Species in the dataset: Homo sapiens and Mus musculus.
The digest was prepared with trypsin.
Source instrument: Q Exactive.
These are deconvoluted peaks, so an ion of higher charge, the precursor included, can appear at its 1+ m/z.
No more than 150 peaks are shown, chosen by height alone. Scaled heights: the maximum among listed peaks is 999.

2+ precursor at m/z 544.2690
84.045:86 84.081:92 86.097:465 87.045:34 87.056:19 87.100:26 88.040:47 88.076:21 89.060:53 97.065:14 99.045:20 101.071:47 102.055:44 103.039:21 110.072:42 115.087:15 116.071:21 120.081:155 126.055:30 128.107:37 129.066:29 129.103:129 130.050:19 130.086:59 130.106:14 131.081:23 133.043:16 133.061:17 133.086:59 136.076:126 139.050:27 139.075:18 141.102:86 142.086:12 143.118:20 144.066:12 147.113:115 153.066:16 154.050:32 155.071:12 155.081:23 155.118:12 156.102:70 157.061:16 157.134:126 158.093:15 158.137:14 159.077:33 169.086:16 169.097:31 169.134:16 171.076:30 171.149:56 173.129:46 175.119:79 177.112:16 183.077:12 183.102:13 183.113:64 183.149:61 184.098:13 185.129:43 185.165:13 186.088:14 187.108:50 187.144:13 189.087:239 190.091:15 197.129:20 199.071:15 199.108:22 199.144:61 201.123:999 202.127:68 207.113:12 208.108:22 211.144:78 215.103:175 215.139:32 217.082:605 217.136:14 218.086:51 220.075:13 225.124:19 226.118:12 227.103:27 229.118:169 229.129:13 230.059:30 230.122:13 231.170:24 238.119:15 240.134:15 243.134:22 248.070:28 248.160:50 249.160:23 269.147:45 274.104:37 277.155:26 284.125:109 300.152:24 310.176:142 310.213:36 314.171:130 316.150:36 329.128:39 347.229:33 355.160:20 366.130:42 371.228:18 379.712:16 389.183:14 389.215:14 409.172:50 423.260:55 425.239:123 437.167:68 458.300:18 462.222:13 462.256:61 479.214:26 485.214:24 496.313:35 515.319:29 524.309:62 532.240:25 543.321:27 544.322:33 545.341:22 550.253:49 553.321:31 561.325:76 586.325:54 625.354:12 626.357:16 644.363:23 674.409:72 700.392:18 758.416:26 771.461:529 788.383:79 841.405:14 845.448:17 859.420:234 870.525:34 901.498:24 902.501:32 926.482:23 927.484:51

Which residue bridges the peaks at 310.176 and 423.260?
The residue mass of leucine or isoleucine (L/I) is 113.084, which matches the gap of 113.084.

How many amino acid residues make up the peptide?
Number of residues: 9.

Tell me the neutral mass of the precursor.
First m/z − 1.00728, then × 2: 1086.523 Da.

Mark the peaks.
imm. K-NH3 (84.08) | imm. L/I (86.10) | imm. L/I iso1 (87.10) | a1 (88.04) | y1-H2O (129.10) | y1-NH3 (130.09) | y1-H2O iso1 (130.11) | imm. Y (136.08) | y1 (147.11) | a2 (201.12) | a2 iso1 (202.13) | b2 (229.12) | b2 iso1 (230.12) | int ASD (274.10) | b3 (300.15) | y2 (310.18) | int SDY (366.13) | y3 (423.26) | int ASDY (437.17) | int SDYL (479.21) | y4 (586.33) | y6 (788.38) | y7-H2O (841.41) | y7 (859.42)

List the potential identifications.
DIASDYLYK (almost certain, 99%)